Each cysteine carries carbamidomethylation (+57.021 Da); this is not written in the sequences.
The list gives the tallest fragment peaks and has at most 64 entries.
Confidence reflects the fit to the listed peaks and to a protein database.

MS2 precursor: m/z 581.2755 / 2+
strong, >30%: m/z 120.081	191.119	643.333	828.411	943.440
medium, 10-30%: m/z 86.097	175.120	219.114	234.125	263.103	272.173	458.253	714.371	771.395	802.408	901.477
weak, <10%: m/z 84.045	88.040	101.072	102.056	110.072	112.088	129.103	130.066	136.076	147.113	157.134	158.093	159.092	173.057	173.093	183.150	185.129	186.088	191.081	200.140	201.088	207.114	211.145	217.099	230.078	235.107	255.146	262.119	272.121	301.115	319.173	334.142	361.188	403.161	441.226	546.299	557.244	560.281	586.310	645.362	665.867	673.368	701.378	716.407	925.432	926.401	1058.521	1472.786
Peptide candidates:
1. AFDGGAGQWPR [high]
Elemental formula: C52H72N16O15 | Monoisotopic mass: 1160.5363 Da | Share of listed intensity explained: 75% | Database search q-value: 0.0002 | Protein: Betaine aldehyde dehydrogenase (gbsA2, A0ABY3Z0N0) | Location: 54-64 | Neutral mass: 1160.536 Da | Residues the ladder does not order: A1-F2
Annotation:
a2+ 191.119
imm F 120.081
y9+ 943.440
y8+ 828.411
y5+ 643.333
y2+ 272.173
b2+ 219.114
y7+ 771.395
y1+ 175.120
y6+ 714.371
y3+ 458.253
internal FD 263.103
y2-NH3+ 255.146
internal DGG 230.078
internal DGGA 301.115
imm W 159.092
b3+ 334.142
y4+ 586.310
imm D 88.040
y3-NH3+ 441.226
internal FD-CO 235.107
y9-H2O+ 925.432
internal GQ 186.088
internal DG 173.057
imm R-NH3 112.088
imm Q-NH3 84.045
imm Q 101.072
y1-NH3+ 158.093

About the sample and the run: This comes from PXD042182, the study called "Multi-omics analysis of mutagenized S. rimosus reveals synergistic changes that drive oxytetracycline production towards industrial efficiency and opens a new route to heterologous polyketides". The sample analysed here came from Streptomyces rimosus subsp. rimosus. Sample details: material: cells. Digestion protease: trypsin. Spectrometer: Q Exactive HF. Where isotope peaks gave a fragment's charge, it was converted to its singly charged m/z.